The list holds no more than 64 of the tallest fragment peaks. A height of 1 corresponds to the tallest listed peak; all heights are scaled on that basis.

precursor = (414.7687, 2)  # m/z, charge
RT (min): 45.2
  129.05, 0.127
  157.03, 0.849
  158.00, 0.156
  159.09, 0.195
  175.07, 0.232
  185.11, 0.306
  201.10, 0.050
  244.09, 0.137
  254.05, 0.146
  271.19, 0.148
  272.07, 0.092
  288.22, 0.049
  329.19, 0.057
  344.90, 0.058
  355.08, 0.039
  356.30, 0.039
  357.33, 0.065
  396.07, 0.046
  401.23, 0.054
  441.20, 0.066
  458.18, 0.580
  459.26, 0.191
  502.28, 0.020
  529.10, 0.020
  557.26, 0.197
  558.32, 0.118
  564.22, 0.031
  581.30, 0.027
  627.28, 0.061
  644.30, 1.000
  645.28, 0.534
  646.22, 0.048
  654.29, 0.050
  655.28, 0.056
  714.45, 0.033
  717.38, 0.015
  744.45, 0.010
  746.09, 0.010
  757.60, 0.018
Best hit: ALSVGLLR, 0.99
Modifications: none
Monoisotopic mass: 827.5229 Da
Mass error: -0.0 ppm
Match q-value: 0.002
Fragment ions:
  129.05, 0.127 "none"
  157.03, 0.849 "a2 or y1-H2O"
  158.00, 0.156 "none"
  159.09, 0.195 "none"
  175.07, 0.232 "y1"
  185.11, 0.306 "b2"
  201.10, 0.050 "none"
  244.09, 0.137 "a3"
  254.05, 0.146 "b3-H2O"
  271.19, 0.148 "none"
  272.07, 0.092 "b3"
  288.22, 0.049 "y2"
  329.19, 0.057 "none"
  344.90, 0.058 "none"
  355.08, 0.039 "none"
  356.30, 0.039 "none"
  357.33, 0.065 "none"
  396.07, 0.046 "none"
  401.23, 0.054 "y3"
  441.20, 0.066 "y4-NH3"
  458.18, 0.580 "y4"
  459.26, 0.191 "y4 iso1"
  502.28, 0.020 "none"
  529.10, 0.020 "none"
  557.26, 0.197 "y5"
  558.32, 0.118 "none"
  564.22, 0.031 "none"
  581.30, 0.027 "none"
  627.28, 0.061 "y6-NH3"
  644.30, 1.000 "y6"
  645.28, 0.534 "y6 iso1"
  646.22, 0.048 "none"
  654.29, 0.050 "b7"
  655.28, 0.056 "none"
  714.45, 0.033 "none"
  717.38, 0.015 "none"
  744.45, 0.010 "none"
  746.09, 0.010 "none"
  757.60, 0.018 "none"

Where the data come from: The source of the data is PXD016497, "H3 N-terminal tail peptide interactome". The specimen is from Xenopus laevis. Recorded for this sample: material: egg extract; extract: biotinylated H3.3 N-terminal tail peptide pull-down, streptavidin beads. Digestion: trypsin. The mass spectrometer used was Orbitrap Fusion, with HCD as the fragmentation method. Fragments were measured at unit resolution, so match them within 0.5 m/z.